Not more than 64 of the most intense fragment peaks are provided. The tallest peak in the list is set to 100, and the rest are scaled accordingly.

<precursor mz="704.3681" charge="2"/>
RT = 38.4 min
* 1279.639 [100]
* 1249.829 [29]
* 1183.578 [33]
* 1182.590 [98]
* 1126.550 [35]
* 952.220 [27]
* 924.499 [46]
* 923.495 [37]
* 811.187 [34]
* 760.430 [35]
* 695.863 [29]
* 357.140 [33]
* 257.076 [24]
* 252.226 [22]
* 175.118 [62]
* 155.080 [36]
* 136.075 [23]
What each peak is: 175.118 [y1 +R], 760.430 [y6], 923.495 [y7 +Y], 1182.590 [y10 +GSD], 1279.639 [y11 +P], 695.863 [parent-17(2+)], 155.080 [internal-PG], 357.140 [internal-PGSD], 136.075 [imm Y]
What it could be:
1. KPGSDYILMVER [90%]
Modifications: none; Calculated monoisotopic mass: 1406.7228 Da; Error: -0.8 ppm; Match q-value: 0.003; Stretches of unproven order: G3-D5, I7-E11

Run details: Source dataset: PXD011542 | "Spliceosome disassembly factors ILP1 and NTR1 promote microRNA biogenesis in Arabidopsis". The material is from Arabidopsis thaliana. Sample details: material: flowers; genotype: ILP1-GFP transgenic; treatment: pull-down with ILP1-GFP bait; extract: GFP-Trap immunoprecipitate. Enzyme used for proteolysis: trypsin. Fragment spectra were generated by HCD and measured on LTQ Orbitrap Elite.